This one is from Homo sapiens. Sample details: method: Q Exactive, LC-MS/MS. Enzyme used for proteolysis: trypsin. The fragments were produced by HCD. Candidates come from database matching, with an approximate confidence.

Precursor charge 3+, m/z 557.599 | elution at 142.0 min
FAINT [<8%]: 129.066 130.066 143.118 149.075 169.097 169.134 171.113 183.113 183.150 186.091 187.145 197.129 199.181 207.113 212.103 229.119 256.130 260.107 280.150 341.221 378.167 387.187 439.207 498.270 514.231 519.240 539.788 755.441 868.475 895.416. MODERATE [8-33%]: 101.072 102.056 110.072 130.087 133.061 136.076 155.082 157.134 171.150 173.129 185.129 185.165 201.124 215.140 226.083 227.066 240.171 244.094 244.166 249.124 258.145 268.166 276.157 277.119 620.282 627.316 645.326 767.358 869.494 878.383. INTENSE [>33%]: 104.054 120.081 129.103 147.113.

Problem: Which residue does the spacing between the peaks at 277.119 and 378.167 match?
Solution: Here the gap is 101.048, a match for threonine (T) with its residue mass of 101.048.

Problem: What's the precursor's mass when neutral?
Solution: The calculation (m/z − 1.00728) × 3 returns 1669.775 Da.

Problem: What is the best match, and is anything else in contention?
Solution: FETPGIMQFTNEEK
Match confidence: confident, 99%

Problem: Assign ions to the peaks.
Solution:
147.113: y1
276.157: y2
519.240: y4
767.358: y6
895.416: y7
277.119: b2
378.167: b3
645.326: b6
129.103: y1-H2O
130.087: y1-NH3
258.145: y2-H2O
130.066: y2-NH3++
387.187: y3-H2O
878.383: y7-NH3
439.207: y7-H2O++
514.231: b5-H2O
627.316: b6-H2O
249.124: a2
143.118: int. GI-CO
155.082: int. PG
171.113: int. GI
226.083: int. NE-H2O
244.094: int. NE
256.130: int. TPG
260.107: int. MQ
268.166: int. PGI
101.072: imm Q
102.056: imm E
104.054: imm M
120.081: imm F

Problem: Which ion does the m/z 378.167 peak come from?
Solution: The peak at m/z 378.167 comes from b3, that is, the first 3 residues (FET), charge 1+.

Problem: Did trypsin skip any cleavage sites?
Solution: Count: 0.

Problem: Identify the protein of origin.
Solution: 2-oxoglutarate dehydrogenase complex component E1 (OGDH, Q02218), residues 238 to 251.